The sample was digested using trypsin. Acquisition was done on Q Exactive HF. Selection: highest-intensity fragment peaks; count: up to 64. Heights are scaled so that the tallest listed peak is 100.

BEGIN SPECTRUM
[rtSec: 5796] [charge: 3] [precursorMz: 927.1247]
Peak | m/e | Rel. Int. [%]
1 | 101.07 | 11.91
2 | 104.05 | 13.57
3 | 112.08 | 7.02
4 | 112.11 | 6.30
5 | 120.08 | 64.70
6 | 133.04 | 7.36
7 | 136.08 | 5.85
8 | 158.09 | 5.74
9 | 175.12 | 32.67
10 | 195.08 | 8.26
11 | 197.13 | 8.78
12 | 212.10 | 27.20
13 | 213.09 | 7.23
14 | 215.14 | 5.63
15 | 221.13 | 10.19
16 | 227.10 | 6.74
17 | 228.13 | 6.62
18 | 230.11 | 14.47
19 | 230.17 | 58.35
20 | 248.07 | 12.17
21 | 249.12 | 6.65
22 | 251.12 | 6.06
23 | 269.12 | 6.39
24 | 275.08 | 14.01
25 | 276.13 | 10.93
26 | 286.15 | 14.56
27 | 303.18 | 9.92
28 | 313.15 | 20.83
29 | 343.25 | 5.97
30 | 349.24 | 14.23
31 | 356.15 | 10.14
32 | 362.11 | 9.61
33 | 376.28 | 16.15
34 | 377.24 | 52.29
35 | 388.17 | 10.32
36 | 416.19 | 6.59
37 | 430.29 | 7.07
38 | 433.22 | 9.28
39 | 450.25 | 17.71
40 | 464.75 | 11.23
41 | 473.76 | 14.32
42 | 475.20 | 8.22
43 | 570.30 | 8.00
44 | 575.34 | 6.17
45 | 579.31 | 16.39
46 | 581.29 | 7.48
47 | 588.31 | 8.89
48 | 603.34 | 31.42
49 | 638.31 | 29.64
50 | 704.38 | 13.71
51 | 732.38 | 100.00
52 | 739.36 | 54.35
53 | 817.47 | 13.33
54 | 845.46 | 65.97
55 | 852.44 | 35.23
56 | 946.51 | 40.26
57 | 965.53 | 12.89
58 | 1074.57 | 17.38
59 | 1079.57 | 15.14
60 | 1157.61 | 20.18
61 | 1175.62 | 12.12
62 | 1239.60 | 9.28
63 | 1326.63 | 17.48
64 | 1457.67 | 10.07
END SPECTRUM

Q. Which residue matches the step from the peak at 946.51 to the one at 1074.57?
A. It works out to 128.06, which fits glutamine (Q) (residue mass 128.06).

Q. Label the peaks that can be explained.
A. [(101.07, "imm. Q"), (104.05, "imm. M"), (120.08, "imm. F"), (133.04, "imm. C(cam)"), (158.09, "y1-17"), (175.12, "y1"), (197.13, "LT-18 internal"), (212.10, "TQ-18 internal"), (215.14, "LT internal"), (221.13, "TF-28 internal"), (227.10, "PE internal"), (228.13, "NL internal"), (230.11, "TQ internal"), (230.17, "intact tag"), (248.07, "SC[Carbamidomethyl] internal"), (249.12, "TF internal"), (275.08, "C[Carbamidomethyl]N internal"), (276.13, "FQ internal"), (286.15, "y2-17"), (303.18, "y2"), (349.24, "a1"), (356.15, "PEE internal"), (362.11, "SC[Carbamidomethyl]N internal"), (377.24, "b1"), (388.17, "C[Carbamidomethyl]NL internal"), (433.22, "y3-17"), (450.25, "y3"), (475.20, "SC[Carbamidomethyl]NL internal"), (575.34, "a3"), (581.29, "y4"), (603.34, "b3"), (638.31, "y5"), (704.38, "a4"), (732.38, "b4"), (739.36, "y6"), (817.47, "a5"), (845.46, "b5"), (852.44, "y7"), (946.51, "b6"), (965.53, "y8"), (1074.57, "b7"), (1079.57, "y9"), (1157.61, "b8-18"), (1175.62, "b8"), (1239.60, "y10"), (1326.63, "y11"), (1457.67, "y12")]

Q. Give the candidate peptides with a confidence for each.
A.
1) [TMT6plex]-FPEELTQTFMSC[Carbamidomethyl]NLITGMFQR 99%

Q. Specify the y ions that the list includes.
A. y1, y2, y3, y4, y5, y6, y7, y8, y9, y10, y11 and y12.

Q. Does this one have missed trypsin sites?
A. None.

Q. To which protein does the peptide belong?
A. Elongation factor 1-gamma (Eef1g, Q9D8N0), residues 328 to 348.

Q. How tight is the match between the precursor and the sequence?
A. The m/z calculates to 927.1200, so the error is +5.1 ppm.